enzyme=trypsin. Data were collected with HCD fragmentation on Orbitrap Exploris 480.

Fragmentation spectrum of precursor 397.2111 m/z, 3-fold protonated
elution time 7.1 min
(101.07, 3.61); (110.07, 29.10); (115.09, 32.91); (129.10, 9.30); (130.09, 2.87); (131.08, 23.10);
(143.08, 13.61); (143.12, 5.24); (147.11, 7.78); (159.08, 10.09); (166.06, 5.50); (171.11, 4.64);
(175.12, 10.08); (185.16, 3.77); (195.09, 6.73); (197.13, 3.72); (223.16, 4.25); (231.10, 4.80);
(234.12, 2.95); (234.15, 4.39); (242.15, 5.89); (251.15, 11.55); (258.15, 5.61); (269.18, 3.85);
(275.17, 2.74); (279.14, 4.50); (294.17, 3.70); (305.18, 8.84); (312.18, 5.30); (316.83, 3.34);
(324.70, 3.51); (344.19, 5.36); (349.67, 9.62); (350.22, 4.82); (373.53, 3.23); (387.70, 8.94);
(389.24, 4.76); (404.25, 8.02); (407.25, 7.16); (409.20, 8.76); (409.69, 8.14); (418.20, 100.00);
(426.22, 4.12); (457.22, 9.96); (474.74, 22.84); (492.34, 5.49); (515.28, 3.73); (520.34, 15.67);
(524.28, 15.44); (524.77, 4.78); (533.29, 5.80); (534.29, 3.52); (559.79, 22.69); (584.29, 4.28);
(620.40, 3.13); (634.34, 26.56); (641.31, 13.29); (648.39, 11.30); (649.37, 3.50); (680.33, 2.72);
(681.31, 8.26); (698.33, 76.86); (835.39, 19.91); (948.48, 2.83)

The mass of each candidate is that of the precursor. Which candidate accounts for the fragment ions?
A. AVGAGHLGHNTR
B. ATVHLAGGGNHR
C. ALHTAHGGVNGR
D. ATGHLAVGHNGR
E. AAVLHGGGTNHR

Result: E, AAVLHGGGTNHR.

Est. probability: 99%
Explained peaks: 110.07 = imm(H), 115.09 = a2, 131.08 = internal GT-CO, 143.08 = b2, 143.12 = internal AV-CO, 159.08 = internal GT, 171.11 = internal AV, 175.12 = y1, 195.09 = internal HG, 223.16 = internal LH-CO, 242.15 = b3, 251.15 = internal LH, 294.17 = y2-H2O, 312.18 = y2, 316.83 = y9^3, 349.67 = y7^2, 350.22 = internal VLH, 373.53 = y11^3, 409.20 = y3-NH3, 409.69 = y8-NH3^2, 418.20 = y8^2, 426.22 = y3, 474.74 = y9^2, 524.28 = y10^2, 559.79 = y11^2, 584.29 = y5, 641.31 = y6, 680.33 = y7-H2O, 681.31 = y7-NH3, 698.33 = y7, 835.39 = y8, 948.48 = y9